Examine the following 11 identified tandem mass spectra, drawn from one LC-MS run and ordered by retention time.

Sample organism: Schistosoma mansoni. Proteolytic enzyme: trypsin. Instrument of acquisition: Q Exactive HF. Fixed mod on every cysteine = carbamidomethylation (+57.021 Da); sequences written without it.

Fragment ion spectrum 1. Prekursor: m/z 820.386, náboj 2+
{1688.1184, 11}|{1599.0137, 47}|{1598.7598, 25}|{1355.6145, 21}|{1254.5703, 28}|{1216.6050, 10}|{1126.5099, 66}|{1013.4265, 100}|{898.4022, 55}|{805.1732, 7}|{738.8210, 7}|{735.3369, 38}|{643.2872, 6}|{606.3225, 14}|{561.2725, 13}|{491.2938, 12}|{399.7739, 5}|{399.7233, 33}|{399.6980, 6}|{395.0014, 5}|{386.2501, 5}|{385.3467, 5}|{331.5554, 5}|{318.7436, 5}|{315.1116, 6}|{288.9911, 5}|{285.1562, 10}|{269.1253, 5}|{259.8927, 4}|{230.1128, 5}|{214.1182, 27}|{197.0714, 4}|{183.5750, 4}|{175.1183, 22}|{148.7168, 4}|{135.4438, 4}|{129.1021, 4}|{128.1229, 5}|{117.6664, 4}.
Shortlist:
1) VNATQIDYSSGNQSR (99%)
Annotated peaks:
* 175.1183 = y1
* 561.2725 = y5
* 735.3369 = y7
* 898.4022 = y8
* 1013.4265 = y9
* 1126.5099 = y10
* 1254.5703 = y11
* 1355.6145 = y12
* 214.1182 = b2
* 285.1562 = b3
* 230.1128 = int(TQ)

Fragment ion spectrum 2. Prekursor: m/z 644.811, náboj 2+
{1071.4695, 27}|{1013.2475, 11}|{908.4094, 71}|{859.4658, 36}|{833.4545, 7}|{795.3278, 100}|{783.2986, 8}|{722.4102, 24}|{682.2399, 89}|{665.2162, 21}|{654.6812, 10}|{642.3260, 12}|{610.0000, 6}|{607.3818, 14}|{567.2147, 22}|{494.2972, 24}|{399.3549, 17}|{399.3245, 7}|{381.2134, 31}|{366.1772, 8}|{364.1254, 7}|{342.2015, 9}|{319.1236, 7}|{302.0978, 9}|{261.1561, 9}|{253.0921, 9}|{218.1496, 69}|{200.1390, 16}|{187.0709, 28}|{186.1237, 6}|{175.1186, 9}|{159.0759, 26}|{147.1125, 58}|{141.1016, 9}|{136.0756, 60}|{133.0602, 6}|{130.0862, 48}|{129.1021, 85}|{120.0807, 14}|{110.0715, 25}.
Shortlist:
1) DADQHDILYAK (99%)
Annotated peaks:
* 147.1125 = y1
* 218.1496 = y2
* 381.2134 = y3
* 494.2972 = y4
* 607.3818 = y5
* 722.4102 = y6
* 859.4658 = y7
* 187.0709 = b2
* 302.0978 = b3
* 567.2147 = b5
* 682.2399 = b6
* 795.3278 = b7
* 908.4094 = b8
* 1071.4695 = b9
* 129.1021 = y1-H2O
* 130.0862 = y1-NH3
* 200.1390 = y2-H2O
* 665.2162 = b6-NH3
* 159.0759 = a2
* 253.0921 = int(HD)
* 342.2015 = int(DIL)
* 366.1772 = int(HDI)
* 110.0715 = immonium H
* 136.0756 = immonium Y

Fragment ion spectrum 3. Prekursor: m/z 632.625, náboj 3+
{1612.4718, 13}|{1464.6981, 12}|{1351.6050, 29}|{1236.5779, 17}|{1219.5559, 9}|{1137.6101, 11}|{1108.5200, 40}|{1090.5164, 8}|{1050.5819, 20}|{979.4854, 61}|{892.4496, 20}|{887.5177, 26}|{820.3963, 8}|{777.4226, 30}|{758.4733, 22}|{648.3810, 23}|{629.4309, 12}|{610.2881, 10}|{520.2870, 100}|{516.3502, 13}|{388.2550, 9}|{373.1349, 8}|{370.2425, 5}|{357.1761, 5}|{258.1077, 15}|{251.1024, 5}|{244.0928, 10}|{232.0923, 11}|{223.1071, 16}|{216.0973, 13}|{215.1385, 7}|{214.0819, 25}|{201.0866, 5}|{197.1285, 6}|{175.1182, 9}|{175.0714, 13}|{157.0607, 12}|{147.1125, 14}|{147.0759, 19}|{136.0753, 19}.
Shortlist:
1) SSGAELDQESDEKPFTR (99%)
Annotated peaks:
* 175.1182 = y1
* 520.2870 = y4
* 648.3810 = y5
* 777.4226 = y6
* 892.4496 = y7
* 979.4854 = y8
* 1108.5200 = y9
* 1236.5779 = y10
* 1351.6050 = y11
* 1464.6981 = y12
* 175.0714 = b2
* 232.0923 = b3
* 1090.5164 = y9-H2O
* 1219.5559 = y10-NH3
* 610.2881 = y10-NH3++
* 157.0607 = b2-H2O
* 214.0819 = b3-H2O
* 147.0759 = a2
* 201.0866 = int(AE)
* 216.0973 = int(SGA)
* 244.0928 = int(DQ)
* 258.1077 = int(QE)
* 357.1761 = int(LDQ)
* 373.1349 = int(DQE)

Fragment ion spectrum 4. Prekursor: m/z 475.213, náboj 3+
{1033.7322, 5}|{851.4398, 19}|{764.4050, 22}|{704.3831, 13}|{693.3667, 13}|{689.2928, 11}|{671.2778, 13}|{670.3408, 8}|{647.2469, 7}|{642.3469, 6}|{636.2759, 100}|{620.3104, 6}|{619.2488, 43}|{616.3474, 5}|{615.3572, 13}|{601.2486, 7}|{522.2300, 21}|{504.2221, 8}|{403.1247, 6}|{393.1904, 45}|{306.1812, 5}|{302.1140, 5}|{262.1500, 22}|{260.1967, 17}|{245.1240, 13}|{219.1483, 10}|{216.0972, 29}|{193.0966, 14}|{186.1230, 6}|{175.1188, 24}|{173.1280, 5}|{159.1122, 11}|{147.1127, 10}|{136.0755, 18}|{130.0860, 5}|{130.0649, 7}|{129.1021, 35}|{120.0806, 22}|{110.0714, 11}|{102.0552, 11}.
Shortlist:
1) GKDWDSVNEMSR (99%)
Annotated peaks:
* 175.1188 = y1
* 262.1500 = y2
* 393.1904 = y3
* 522.2300 = y4
* 636.2759 = y5
* 186.1230 = b2
* 689.2928 = b6
* 245.1240 = y2-NH3
* 504.2221 = y4-H2O
* 619.2488 = y5-NH3
* 671.2778 = b6-H2O
* 302.1140 = int(DW)
* 102.0552 = immonium E

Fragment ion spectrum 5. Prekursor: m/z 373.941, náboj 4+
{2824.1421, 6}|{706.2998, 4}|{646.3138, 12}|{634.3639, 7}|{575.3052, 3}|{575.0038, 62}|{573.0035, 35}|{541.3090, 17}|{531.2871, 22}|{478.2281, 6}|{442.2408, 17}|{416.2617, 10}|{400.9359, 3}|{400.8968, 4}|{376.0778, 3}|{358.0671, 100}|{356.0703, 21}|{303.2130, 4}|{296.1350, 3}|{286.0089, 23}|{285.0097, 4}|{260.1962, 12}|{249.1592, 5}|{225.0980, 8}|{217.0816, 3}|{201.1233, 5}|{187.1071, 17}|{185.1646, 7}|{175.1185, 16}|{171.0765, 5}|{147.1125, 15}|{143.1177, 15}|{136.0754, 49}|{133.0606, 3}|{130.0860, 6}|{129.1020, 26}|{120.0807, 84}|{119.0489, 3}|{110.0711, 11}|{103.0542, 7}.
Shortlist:
1) FDKSPYDVVSHAK (90%)
Annotated peaks:
* 147.1125 = y1
* 442.2408 = y4
* 541.3090 = y5
* 478.2281 = b4
* 129.1020 = y1-H2O
* 130.0860 = y1-NH3
* 201.1233 = y2-NH3
* 296.1350 = int(SHA)
* 110.0711 = immonium H
* 120.0807 = immonium F
* 136.0754 = immonium Y

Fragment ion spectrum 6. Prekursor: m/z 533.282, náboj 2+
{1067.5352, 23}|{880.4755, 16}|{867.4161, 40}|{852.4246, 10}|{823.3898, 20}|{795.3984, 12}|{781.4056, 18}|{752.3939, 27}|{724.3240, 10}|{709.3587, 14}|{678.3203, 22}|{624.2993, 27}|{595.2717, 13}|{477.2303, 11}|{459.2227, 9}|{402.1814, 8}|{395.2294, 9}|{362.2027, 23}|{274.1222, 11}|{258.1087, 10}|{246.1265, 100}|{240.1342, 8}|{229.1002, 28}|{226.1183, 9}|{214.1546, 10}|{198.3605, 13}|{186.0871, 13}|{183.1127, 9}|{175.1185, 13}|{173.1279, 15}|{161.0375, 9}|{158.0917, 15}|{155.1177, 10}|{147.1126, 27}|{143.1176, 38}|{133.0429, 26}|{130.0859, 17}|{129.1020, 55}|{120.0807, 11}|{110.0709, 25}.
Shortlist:
1) NAVDTAVFTK (90%)
Annotated peaks:
* 147.1126 = y1
* 395.2294 = y3
* 781.4056 = y7
* 880.4755 = y8
* 186.0871 = b2
* 129.1020 = y1-H2O
* 130.0859 = y1-NH3
* 158.0917 = a2
* 120.0807 = immonium F
Likely co-fragmented peptide: CLQESIDKFDSQK, charge 3, m/z 533.26; its peaks: b2 274.1222, y3 362.2027, b3 402.1814, y4 477.2303, y5 624.2993, y6 752.3939, y7 867.4161, y9 1067.5352

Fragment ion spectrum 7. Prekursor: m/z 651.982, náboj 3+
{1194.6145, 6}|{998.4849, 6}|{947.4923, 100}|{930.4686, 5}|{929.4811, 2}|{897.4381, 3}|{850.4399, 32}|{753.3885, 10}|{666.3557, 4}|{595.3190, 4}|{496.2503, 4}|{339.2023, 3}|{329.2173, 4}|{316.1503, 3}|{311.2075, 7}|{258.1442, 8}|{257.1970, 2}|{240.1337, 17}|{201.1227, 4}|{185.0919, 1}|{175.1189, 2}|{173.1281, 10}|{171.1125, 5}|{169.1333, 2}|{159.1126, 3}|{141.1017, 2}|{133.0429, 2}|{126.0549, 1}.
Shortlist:
1) SLDLGNCPVTSTENYRK (90%)
Annotated peaks:
* 897.4381 = y7
* 998.4849 = y8
* 1194.6145 = y10
* 201.1227 = b2
* 316.1503 = b3
* 173.1281 = a2
* 133.0429 = immonium C(cam)
Likely co-fragmented peptide: LGSVPPSAVGTYR, charge 2, m/z 652.35; its peaks: b2 171.1125, y1 175.1189, b3 258.1442, y4 496.2503, y5 595.3190, y6 666.3557, y7 753.3885, y8 850.4399, y9 947.4923

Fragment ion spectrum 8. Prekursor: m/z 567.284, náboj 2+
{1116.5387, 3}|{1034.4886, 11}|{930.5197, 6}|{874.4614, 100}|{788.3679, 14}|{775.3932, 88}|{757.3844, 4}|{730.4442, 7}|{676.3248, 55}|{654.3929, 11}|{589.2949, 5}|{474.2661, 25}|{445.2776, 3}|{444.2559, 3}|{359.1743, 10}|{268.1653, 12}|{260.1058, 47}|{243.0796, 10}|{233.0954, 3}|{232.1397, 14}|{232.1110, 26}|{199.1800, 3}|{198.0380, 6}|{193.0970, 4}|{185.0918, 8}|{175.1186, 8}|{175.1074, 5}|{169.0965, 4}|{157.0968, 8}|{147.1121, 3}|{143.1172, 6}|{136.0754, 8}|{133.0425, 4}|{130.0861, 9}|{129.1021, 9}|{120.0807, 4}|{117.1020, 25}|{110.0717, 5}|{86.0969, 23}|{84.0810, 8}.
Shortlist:
1) VCVVSDLEGR (99%)
Annotated peaks:
* 175.1186 = y1
* 232.1397 = y2
* 474.2661 = y4
* 589.2949 = y5
* 676.3248 = y6
* 775.3932 = y7
* 874.4614 = y8
* 1034.4886 = y9
* 260.1058 = b2
* 359.1743 = b3
* 757.3844 = y7-H2O
* 232.1110 = a2
* 86.0969 = immonium L/I
* 133.0425 = immonium C(cam)

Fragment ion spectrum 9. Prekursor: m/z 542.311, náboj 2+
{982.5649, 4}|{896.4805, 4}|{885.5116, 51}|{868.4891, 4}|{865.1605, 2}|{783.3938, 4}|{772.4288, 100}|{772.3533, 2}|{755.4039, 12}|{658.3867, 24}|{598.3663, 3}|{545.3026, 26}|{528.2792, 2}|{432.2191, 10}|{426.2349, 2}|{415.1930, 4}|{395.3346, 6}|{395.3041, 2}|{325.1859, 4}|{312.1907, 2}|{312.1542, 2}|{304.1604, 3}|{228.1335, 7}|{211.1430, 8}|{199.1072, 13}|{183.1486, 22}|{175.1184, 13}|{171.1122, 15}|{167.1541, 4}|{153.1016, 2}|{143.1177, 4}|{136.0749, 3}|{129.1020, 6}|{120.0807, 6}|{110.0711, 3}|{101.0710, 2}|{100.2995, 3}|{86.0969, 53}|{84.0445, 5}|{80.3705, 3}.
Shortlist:
1) TPINLLQER (99%)
Annotated peaks:
* 175.1184 = y1
* 304.1604 = y2
* 432.2191 = y3
* 545.3026 = y4
* 658.3867 = y5
* 772.4288 = y6
* 885.5116 = y7
* 982.5649 = y8
* 199.1072 = b2
* 312.1907 = b3
* 426.2349 = b4
* 415.1930 = y3-NH3
* 528.2792 = y4-NH3
* 755.4039 = y6-NH3
* 868.4891 = y7-NH3
* 171.1122 = a2
* 183.1486 = int(PI-CO)
* 211.1430 = int(PI)
* 228.1335 = int(IN)
* 325.1859 = int(PIN)
* 84.0445 = immonium E-H2O
* 86.0969 = immonium L/I
* 101.0710 = immonium Q

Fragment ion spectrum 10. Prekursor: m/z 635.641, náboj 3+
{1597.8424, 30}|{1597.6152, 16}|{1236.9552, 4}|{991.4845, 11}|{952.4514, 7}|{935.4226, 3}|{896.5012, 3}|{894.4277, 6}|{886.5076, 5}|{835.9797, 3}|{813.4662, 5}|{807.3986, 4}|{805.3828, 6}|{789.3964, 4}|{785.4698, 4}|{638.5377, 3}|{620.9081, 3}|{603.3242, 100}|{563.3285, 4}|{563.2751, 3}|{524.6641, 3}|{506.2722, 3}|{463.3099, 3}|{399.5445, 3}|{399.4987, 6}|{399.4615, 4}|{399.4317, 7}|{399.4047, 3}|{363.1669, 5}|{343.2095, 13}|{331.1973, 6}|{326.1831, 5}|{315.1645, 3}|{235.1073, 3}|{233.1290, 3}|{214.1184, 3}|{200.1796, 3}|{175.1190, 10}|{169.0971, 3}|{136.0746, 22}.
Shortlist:
1) VNTIYAQYFSDPYPAR (99%)
Annotated peaks:
* 175.1190 = y1
* 343.2095 = y3
* 506.2722 = y4
* 603.3242 = y5
* 805.3828 = y7
* 952.4514 = y8
* 214.1184 = b2
* 315.1645 = b3
* 326.1831 = y3-NH3
* 935.4226 = y8-NH3
* 894.4277 = y15-H2O++
* 169.0971 = int(PA)
* 235.1073 = int(YA)
* 363.1669 = int(YAQ)
* 136.0746 = immonium Y

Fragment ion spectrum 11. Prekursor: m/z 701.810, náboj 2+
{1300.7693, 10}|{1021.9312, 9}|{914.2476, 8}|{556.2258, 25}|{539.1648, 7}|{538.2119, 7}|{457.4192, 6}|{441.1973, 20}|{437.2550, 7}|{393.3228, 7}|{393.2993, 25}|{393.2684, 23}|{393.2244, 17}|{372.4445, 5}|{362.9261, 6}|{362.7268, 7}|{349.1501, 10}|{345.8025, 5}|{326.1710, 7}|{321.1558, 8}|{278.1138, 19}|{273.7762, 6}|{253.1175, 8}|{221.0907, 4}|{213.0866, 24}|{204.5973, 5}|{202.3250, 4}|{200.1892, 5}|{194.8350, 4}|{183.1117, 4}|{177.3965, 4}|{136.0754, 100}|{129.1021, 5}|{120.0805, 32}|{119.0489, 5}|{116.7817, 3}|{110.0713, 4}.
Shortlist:
1) GYGAVPDIDDFYA (90%)
Annotated peaks:
* 253.1175 = y2
* 221.0907 = b2
* 278.1138 = b3
* 349.1501 = b4
* 321.1558 = a4
* 326.1710 = int(PDI)
* 441.1973 = int(PDID)
* 556.2258 = int(PDIDD)
* 120.0805 = immonium F
* 136.0754 = immonium Y